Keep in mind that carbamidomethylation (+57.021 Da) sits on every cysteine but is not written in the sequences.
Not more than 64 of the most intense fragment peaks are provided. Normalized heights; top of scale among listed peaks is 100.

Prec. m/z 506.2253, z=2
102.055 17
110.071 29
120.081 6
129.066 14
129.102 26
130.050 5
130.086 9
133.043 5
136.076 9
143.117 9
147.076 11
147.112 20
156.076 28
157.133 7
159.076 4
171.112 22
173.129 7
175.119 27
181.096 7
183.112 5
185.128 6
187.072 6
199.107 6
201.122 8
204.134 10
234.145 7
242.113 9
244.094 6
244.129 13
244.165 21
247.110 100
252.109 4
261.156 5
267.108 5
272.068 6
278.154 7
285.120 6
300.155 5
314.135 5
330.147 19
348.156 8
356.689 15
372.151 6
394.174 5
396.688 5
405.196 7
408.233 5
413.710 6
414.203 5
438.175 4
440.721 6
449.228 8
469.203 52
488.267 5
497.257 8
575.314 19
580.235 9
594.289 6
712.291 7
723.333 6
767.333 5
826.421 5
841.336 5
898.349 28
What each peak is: 156.08 (y1); 285.12 (y2); 372.15 (y3); 469.20 (y4); 712.29 (y6); 841.34 (y7); 898.35 (y8); 171.11 (b2); 300.16 (b3); 414.20 (b4); 267.11 (y2-H2O); 580.24 (y5-H2O); 143.12 (a2); 314.14 (internal EPS); 102.06 (E immonium); 110.07 (H immonium)
Proposed sequence: IGENEPSEH (99%)
Monoisotopic mass: 1010.4305 Da
Mass error: +5.5 ppm
Matched intensity: 32%
Bonds covered: 8 of 8
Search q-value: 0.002
Stretches of unproven order: none

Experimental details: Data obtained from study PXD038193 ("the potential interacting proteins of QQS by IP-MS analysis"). Material from Arabidopsis thaliana was analysed. Experimental condition: material: anthers; time: flower stage 12-15; genotype: QQS overexpression (35S:QQS-Flag); extract: anti-FLAG immunoprecipitation. Proteolysis: trypsin. MS/MS on LTQ, fragmentation by HCD.